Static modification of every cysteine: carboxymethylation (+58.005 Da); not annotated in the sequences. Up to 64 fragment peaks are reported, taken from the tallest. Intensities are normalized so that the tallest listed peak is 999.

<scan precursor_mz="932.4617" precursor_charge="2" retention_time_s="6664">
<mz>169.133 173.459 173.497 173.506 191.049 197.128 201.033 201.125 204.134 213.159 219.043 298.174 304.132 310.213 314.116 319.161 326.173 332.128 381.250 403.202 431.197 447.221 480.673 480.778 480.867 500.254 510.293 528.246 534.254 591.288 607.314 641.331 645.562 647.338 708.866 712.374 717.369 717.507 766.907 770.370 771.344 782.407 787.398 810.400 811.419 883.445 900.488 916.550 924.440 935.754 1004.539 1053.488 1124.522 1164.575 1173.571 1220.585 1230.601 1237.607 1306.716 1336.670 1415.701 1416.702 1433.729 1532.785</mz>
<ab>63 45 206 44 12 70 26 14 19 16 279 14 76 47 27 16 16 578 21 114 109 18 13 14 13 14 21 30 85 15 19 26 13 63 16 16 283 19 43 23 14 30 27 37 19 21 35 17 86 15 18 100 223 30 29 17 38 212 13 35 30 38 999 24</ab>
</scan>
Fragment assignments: 204.134 y2 +GK; 319.161 y3 +D; 447.221 y4 +Q; 534.254 y5 +S; 647.338 y6 +L; 810.400 y7 +Y; 924.440 y8 +N; 1053.488 y9 +E; 1124.522 y10 +A; 1237.607 y11 +L; 1336.670 y12 +V; 1433.729 y13 +P; 717.369 y13 2+; 1532.785 y14 +V; 766.907 y14 2+; 219.043 b2 +CG; 332.128 b3 +L; 431.197 b4 +V; 528.246 b5 +P; 1220.585 y11-NH3; 1415.701 y13-H2O; 1416.702 y13-NH3; 201.033 b2-H2O; 314.116 b3-H2O; 191.049 a2; 304.132 a3; 403.202 a4; 500.254 a5; 169.133 int. VP-CO; 197.128 int. VP; 201.125 int. LS; 213.159 int. LV; 310.213 int. LVP; 381.250 int. PVLA; 510.293 int. PVLAE
Proposed peptide: CGLVPVLAENYLSQDGK - confident, 99%
Modified residues: only the fixed ones
Formula: C81H130N20O28S
Calculated mass: 1862.9084 Da
Bonds covered: 14 of 16
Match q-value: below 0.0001
Measured neutral mass: 1862.909 Da
Order taken from the database: C1-G2, G16-K17

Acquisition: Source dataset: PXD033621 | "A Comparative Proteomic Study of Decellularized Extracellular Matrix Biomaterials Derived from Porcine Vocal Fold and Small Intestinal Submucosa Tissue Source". Species sampled: Sus scrofa. Conditions of this sample: material: vocal fold; treatment: native (not decellularized). The protein sample was treated with trypsin for digestion. Instrument used: Orbitrap Fusion.